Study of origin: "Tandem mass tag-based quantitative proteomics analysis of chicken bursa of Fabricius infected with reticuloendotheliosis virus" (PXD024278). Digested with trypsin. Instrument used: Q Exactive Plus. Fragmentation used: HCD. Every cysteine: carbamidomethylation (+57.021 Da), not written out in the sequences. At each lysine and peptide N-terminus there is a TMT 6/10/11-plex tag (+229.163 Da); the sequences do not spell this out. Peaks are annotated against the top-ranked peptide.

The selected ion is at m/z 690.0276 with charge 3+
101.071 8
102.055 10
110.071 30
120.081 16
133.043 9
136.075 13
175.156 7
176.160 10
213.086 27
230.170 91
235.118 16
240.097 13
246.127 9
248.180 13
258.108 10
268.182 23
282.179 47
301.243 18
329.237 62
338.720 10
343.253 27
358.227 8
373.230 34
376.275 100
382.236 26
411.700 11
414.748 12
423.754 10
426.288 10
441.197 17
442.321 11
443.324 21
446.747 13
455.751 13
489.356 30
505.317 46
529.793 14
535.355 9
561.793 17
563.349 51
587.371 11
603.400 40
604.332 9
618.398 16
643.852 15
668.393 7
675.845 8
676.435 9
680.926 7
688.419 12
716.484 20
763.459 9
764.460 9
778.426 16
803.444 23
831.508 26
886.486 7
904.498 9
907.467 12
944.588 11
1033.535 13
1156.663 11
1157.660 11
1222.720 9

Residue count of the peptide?
It has 13 residues.

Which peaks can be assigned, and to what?
376.28 -> y1 | 505.32 -> y2 | 618.40 -> y3 | 778.43 -> y4 | 907.47 -> y5 | 343.25 -> b1 | 587.37 -> b3 | 688.42 -> b4 | 803.44 -> b5 | 904.50 -> b6 | 1033.54 -> b7 | 886.49 -> b6-H2O | 101.07 -> imm(Q) | 102.06 -> imm(E) | 120.08 -> imm(F) | 133.04 -> imm(C(cam)) | 230.17 -> whole tag

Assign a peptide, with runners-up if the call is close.
LPFTDTEQECLEK - very high, 99%

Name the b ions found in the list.
b1, b3, b4, b5, b6 and b7.

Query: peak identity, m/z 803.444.
It is b5 at m/z 803.444: the first 5 residues (LPFTD), charge 1+.

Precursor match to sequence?
The computed m/z is 690.0273; the error is therefore +0.5 ppm.

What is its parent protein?
AT-hook containing transcription factor 1 (AHCTF1, A0A8V0Y5R2), residues 928 to 940.